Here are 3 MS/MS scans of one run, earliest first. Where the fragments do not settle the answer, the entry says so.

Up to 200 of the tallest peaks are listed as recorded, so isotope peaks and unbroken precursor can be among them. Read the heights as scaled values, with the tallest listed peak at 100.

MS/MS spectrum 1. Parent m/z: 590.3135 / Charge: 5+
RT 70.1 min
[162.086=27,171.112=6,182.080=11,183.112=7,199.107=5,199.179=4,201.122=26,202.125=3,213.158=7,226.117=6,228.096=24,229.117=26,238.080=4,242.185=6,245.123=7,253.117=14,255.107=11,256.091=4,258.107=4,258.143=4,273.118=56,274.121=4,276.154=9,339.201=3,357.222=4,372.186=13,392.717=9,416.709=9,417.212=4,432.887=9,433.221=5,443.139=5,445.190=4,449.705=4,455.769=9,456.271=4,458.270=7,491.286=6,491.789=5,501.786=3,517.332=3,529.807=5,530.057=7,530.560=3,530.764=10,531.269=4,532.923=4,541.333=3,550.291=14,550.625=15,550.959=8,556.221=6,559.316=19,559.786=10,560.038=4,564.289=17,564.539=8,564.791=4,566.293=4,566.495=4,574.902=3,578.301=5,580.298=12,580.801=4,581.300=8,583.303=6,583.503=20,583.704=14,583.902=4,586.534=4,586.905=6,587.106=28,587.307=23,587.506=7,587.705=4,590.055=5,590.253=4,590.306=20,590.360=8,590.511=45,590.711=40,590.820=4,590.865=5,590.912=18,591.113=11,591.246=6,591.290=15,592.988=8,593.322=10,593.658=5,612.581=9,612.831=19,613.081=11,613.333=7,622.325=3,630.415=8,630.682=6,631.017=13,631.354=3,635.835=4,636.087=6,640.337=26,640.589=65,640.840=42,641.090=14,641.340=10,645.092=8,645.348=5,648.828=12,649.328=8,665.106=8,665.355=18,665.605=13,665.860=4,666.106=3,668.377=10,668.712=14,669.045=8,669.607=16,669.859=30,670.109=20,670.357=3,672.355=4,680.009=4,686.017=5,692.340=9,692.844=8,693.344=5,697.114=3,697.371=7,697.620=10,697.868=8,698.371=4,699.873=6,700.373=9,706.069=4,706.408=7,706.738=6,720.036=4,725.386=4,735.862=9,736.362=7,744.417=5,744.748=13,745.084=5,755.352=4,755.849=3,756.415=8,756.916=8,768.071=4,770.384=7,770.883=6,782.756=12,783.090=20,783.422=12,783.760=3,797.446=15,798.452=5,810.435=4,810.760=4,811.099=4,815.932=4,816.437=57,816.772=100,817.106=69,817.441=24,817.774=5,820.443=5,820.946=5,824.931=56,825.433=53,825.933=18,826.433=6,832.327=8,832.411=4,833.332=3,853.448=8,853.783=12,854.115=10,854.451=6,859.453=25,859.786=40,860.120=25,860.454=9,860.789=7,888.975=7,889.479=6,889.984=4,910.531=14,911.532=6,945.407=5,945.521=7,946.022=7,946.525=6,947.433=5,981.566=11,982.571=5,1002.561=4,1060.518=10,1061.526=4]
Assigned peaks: 255.107 (b2-H2O) | 256.091 (b2-NH3) | 258.143 (y2-H2O) | 273.118 (b2) | 274.121 (b2 M+1) | 276.154 (y2) | 372.186 (b3) | 416.709 (y7++) | 417.212 (y7++ M+1) | 432.887 (y11+++) | 433.221 (y11+++ M+1) | 445.190 (y4-NH3) | 530.764 (y9++) | 531.269 (y9++ M+1) | 550.291 (y15+++) | 550.625 (y15+++ M+1) | 550.959 (y15+++ M+2) | 580.298 (y10++) | 580.801 (y10++ M+1) | 586.905 (parent-NH3^5) | 590.306 (parent^5) | 590.511 (parent^5 M+1) | 590.711 (parent^5 M+2) | 590.912 (parent^5 M+3) | 592.988 (y16+++) | 593.322 (y16+++ M+1) | 593.658 (y16+++ M+2) | 630.682 (y17+++) | 648.828 (y11++) | 649.328 (y11++ M+1) | 668.377 (y18+++) | 668.712 (y18+++ M+1) | 669.045 (y18+++ M+2) | 706.069 (y19+++) | 706.408 (y19+++ M+1) | 706.738 (y19+++ M+2) | 744.417 (y20+++) | 782.756 (y21+++) | 783.090 (y21+++ M+1) | 783.422 (y21+++ M+2) | 783.760 (y21+++ M+3) | 815.932 (y15-H2O++) | 816.437 (y22+++) | 816.772 (y22+++ M+1) | 817.106 (y22+++ M+2) | 817.441 (y22+++ M+3) | 824.931 (y15++) | 825.433 (y15++ M+1) | 825.933 (y15++ M+2) | 826.433 (y15++ M+3) | 832.327 (b7) | 832.411 (y7) | 833.332 (b7 M+1) | 859.453 (y23+++) | 859.786 (y23+++ M+1) | 860.120 (y23+++ M+2) | 860.454 (y23+++ M+3) | 888.975 (y16++) | 889.479 (y16++ M+1) | 889.984 (y16++ M+2) | 945.407 (b8) | 945.521 (y17++) | 946.022 (y17++ M+1) | 946.525 (y17++ M+2) | 947.433 (y8) | 1060.518 (y9) | 1061.526 (y9 M+1)
Best match: [Carbamidomethyl]-SQVETDDLILKPGVVHVIDVDRGEEK (0.70)

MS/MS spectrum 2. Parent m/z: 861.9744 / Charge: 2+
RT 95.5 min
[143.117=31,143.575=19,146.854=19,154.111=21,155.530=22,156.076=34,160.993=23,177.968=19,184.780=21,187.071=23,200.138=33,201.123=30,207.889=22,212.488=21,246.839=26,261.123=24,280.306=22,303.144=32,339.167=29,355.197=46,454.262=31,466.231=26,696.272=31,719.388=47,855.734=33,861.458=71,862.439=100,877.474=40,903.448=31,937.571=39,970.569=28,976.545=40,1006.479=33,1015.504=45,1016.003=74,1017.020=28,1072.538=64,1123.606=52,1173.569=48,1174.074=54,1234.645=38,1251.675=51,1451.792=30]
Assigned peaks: 355.197 (b4-H2O) | 454.262 (b5-H2O) | 877.474 (y7) | 976.545 (y8) | 1123.606 (y9) | 1234.645 (y10-NH3) | 1251.675 (y10) | 1451.792 (y12)
Best match: SALTVQFVQGIFVE[Carbamidomethyl]K (0.35)

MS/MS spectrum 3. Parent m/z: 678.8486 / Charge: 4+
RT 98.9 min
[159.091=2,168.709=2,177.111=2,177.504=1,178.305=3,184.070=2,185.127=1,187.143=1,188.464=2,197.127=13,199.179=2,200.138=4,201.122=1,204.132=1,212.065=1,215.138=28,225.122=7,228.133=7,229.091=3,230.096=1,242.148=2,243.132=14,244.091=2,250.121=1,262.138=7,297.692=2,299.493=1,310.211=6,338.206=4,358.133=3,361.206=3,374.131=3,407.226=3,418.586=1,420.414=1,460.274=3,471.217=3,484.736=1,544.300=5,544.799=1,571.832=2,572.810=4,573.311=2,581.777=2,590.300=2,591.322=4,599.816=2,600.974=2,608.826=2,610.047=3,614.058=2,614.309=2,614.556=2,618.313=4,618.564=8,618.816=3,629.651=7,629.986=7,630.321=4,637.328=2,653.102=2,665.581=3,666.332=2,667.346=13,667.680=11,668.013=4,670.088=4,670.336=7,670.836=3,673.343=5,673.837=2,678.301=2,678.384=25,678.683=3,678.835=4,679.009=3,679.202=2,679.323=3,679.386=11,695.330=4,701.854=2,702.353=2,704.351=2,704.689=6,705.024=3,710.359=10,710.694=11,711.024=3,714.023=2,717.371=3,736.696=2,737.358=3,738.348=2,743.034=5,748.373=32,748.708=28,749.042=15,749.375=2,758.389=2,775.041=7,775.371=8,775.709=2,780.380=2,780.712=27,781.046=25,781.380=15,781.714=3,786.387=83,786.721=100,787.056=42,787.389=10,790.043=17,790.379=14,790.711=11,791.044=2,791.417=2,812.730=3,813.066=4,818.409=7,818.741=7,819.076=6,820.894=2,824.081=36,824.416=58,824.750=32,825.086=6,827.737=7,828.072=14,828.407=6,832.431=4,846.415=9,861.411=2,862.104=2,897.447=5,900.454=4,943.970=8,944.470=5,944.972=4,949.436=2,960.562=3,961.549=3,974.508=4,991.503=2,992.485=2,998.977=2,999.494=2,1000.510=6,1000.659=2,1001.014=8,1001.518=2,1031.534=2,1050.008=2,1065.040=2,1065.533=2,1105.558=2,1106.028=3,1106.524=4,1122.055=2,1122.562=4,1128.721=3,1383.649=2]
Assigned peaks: 200.138 (int(IN-CO)) | 201.122 (int(LS)) | 215.138 (a2) | 225.122 (b2-H2O) | 228.133 (int(IN)) | 229.091 (int(NN)) | 243.132 (b2) | 244.091 (int(NE)) | 262.138 (y2) | 338.206 (b3-H2O) | 358.133 (int(NNE)) | 361.206 (y3) | 460.274 (y4) | 471.217 (int(INNE)) | 544.300 (y9++) | 544.799 (y9++ M+1) | 618.313 (y20++++) | 618.564 (y20++++ M+1) | 618.816 (y20++++ M+2) | 629.651 (y15+++) | 629.986 (y15+++ M+1) | 630.321 (y15+++ M+2) | 637.328 (y10++) | 667.346 (y16+++) | 667.680 (y16+++ M+1) | 668.013 (y16+++ M+2) | 695.330 (b6-H2O) | 701.854 (y11++) | 702.353 (y11++ M+1) | 710.359 (y17+++) | 710.694 (y17+++ M+1) | 711.024 (y17+++ M+2) | 717.371 (y6) | 748.373 (y18+++) | 748.708 (y18+++ M+1) | 749.042 (y18+++ M+2) | 749.375 (y18+++ M+3) | 758.389 (y12++) | 786.387 (y19+++) | 786.721 (y19+++ M+1) | 787.056 (y19+++ M+2) | 787.389 (y19+++ M+3) | 824.081 (y20+++) | 824.416 (y20+++ M+1) | 824.750 (y20+++ M+2) | 825.086 (y20+++ M+3) | 846.415 (y7) | 861.411 (b14-NH3++) | 900.454 (y14++) | 943.970 (y15++) | 944.470 (y15++ M+1) | 944.972 (y15++ M+2) | 974.508 (y8) | 991.503 (y16-H2O++) | 1000.510 (y16++) | 1001.014 (y16++ M+1) | 1001.518 (y16++ M+2) | 1065.040 (y17++) | 1065.533 (y17++ M+1) | 1122.055 (y18++) | 1122.562 (y18++ M+1)
Best match: ELINNELSHFLEE[Carbamidomethyl]IKEQEVVDK (0.30) / ELINNELSH[Carbamidomethyl]FLEEIKEQEVVDK (0.20) / ELINNELSHFLE[Carbamidomethyl]EIKEQEVVDK (0.15) / ELINNELSHFLEEIK[Carbamidomethyl]EQEVVDK (0.10)
Same sequence; the site is what is uncertain.

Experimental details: The sample was prepared from Homo sapiens. Digestion enzyme: trypsin. Acquisition: HCD on Orbitrap Fusion Lumos.